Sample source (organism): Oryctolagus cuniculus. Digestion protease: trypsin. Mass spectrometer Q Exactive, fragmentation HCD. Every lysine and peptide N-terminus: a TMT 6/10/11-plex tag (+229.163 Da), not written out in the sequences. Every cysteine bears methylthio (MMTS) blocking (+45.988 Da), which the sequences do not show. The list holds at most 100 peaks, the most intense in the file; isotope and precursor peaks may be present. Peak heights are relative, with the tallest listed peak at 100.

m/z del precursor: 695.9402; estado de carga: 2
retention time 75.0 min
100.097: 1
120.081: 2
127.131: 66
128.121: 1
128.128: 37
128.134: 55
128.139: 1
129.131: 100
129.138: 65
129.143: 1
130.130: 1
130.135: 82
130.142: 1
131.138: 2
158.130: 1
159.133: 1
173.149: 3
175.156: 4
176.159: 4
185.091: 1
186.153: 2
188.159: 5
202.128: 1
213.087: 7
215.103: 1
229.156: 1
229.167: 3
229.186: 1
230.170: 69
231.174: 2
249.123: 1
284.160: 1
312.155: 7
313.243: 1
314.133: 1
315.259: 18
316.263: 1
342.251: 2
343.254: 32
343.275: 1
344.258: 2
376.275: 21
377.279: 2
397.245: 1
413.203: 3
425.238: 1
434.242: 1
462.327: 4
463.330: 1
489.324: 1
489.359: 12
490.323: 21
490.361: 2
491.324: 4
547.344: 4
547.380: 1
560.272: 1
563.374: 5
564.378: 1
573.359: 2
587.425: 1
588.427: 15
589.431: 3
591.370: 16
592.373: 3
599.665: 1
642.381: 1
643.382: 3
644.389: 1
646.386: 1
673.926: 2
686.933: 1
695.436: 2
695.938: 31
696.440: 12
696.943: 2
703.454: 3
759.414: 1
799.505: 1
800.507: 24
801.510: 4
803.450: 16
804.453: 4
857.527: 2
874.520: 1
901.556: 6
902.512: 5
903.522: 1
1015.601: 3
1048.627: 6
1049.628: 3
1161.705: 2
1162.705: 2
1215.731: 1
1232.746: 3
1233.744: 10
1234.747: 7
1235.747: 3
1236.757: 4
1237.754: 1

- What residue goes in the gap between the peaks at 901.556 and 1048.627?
  The gap is 147.071, which matches phenylalanine (F), residue mass 147.068.

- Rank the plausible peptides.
  1. LFTPDVIK (99%)

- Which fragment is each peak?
  120.081 [imm. F], 127.131 [tag reporter], 128.121 [tag reporter], 128.128 [tag reporter], 128.134 [tag reporter], 128.139 [tag reporter], 129.131 [tag reporter], 129.138 [tag reporter], 129.143 [tag reporter], 130.130 [tag reporter], 130.135 [tag reporter], 130.142 [tag reporter], 131.138 [tag reporter], 185.091 [int(PD-CO)], 213.087 [int(PD)], 215.103 [int(DV)], 230.170 [tag ion], 231.174 [tag ion+i], 249.123 [int(FT)], 312.155 [int(PDV)], 314.133 [int(TPD)], 315.259 [a_1], 316.263 [a_1+i], 343.254 [b_1], 344.258 [b_1+i], 376.275 [y_1], 377.279 [y_1+i], 413.203 [int(TPDV)], 425.238 [int(PDVI)], 462.327 [a_2], 463.330 [a_2+i], 489.359 [y_2], 490.323 [b_2], 490.361 [y_2+i], 491.324 [b_2+i], 563.374 [a_3], 564.378 [a_3+i], 573.359 [b_3-H2O], 588.427 [y_3], 589.431 [y_3+i], 591.370 [b_3], 592.373 [b_3+i], 686.933 [precursor-H2O^2], 695.938 [precursor^2], 696.440 [precursor^2+i], 696.943 [precursor^2+2i], 703.454 [y_4], 800.507 [y_5], 801.510 [y_5+i], 803.450 [b_5], 804.453 [b_5+i], 874.520 [a_6], 901.556 [y_6], 902.512 [b_6], 903.522 [b_6+i], 1015.601 [b_7], 1048.627 [y_7], 1049.628 [y_7+i]

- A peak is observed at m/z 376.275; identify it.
  mz=376.275; ion=y_1; description=the last residue (K), charge 1+

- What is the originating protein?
  Malic enzyme (ME2, G1T3A6), residues 398 to 405.

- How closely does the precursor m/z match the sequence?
  Using the theoretical m/z of 695.9391, one obtains an error of +1.5 ppm.